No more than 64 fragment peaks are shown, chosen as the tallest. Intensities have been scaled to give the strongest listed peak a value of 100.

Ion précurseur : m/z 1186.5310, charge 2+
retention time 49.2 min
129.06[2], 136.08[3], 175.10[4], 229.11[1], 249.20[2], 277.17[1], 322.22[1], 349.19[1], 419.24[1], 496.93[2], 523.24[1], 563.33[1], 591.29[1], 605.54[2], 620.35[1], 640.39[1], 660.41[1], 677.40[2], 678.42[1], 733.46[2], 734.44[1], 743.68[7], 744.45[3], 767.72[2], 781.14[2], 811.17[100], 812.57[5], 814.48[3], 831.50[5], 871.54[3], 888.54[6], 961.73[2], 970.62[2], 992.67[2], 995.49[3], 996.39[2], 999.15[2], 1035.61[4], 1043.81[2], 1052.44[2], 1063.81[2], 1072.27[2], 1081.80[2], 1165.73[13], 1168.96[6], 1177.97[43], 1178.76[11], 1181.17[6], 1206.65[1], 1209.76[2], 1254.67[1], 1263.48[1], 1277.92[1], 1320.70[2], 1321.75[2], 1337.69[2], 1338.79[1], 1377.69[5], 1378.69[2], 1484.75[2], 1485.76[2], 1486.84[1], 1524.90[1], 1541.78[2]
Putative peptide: GGNFGFGDSRGGGGNFGPGPGSNFR
Estimated confidence: 0.99
PTMs: none; Chemical formula: C102H142N34O33; Theoretical neutral mass: 2371.0479 Da; Explained intensity: 63%; Cleavages seen: 10 of 24; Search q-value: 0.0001; Neutral mass: 2371.047 Da
Assigned peaks: 175.10 (y1), 322.22 (y2), 677.40 (y6), 678.42 (y6 iso1), 767.72 (y16^2+), 811.17 (y17^2+), 814.48 (y8-17), 831.50 (y8), 871.54 (y9-17), 888.54 (y9), 995.49 (b10), 996.39 (b10 iso1), 999.15 (y21^2+), 1052.44 (b11), 1177.97 (parent-18^2+), 1377.69 (y15), 1378.69 (y15 iso1), 1484.75 (b16), 1485.76 (b16 iso1)

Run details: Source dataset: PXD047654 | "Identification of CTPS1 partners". Species: Homo sapiens. Experimental condition: strain: HEK293T; material: cells; extract: GFP-Trap immunoprecipitate, on-bead tryptic digest. Digest: trypsin. The instrument in this experiment was Orbitrap Fusion; ions were fragmented by HCD. Fragment masses are of low resolution, good to about 0.5 m/z.